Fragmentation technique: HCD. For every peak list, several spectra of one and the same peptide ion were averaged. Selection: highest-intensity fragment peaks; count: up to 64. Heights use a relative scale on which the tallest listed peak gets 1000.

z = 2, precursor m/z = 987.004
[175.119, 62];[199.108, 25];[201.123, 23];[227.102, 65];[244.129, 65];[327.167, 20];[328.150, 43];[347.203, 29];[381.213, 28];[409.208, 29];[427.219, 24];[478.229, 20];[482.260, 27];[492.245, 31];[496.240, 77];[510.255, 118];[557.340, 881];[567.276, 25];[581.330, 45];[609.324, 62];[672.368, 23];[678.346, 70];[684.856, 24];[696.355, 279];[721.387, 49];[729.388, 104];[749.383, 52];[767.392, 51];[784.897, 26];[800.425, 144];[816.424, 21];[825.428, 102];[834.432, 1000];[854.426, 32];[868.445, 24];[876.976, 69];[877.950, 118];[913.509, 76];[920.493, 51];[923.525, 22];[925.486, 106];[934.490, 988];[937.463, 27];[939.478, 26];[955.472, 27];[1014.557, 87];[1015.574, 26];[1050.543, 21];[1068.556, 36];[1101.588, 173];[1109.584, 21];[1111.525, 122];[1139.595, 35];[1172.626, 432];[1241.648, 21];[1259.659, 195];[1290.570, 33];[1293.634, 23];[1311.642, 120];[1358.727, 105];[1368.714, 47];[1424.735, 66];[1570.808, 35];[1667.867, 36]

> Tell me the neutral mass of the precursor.
1971.993 Da = 2 × (m/z − 1.00728).

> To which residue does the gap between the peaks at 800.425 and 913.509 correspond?
The step is 113.084; leucine or isoleucine (L/I) has residue mass 113.084 and matches it.

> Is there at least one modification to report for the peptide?
Yes, list carbamidomethylation on M5.

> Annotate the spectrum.
m/z 175.119: y(1)
m/z 347.203: y(3)
m/z 557.340: y(5)
m/z 672.368: y(6)
m/z 729.388: y(7)
m/z 800.425: y(8)
m/z 913.509: y(9)
m/z 1014.557: y(10)
m/z 1101.588: y(11)
m/z 1172.626: y(12)
m/z 1259.659: y(13)
m/z 1358.727: y(14)
m/z 201.123: b(2)
m/z 427.219: b(4)
m/z 1241.648: y(13)-H2O
m/z 409.208: b(4)-H2O
m/z 199.108: internal-PE-CO
m/z 227.102: internal-PE
m/z 1015.574: y(10) iso1

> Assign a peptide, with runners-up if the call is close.
1) LSPEM[+57.0215]VSASTLAGDPITAR: 99%

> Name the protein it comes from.
Phosphoglucomutase (pgm, P36938), residues 463 to 481.

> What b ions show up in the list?
b2 and b4.

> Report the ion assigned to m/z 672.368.
The ion at m/z 672.368 is y(6), corresponding to the last 6 residues (DPITAR), charge 1+.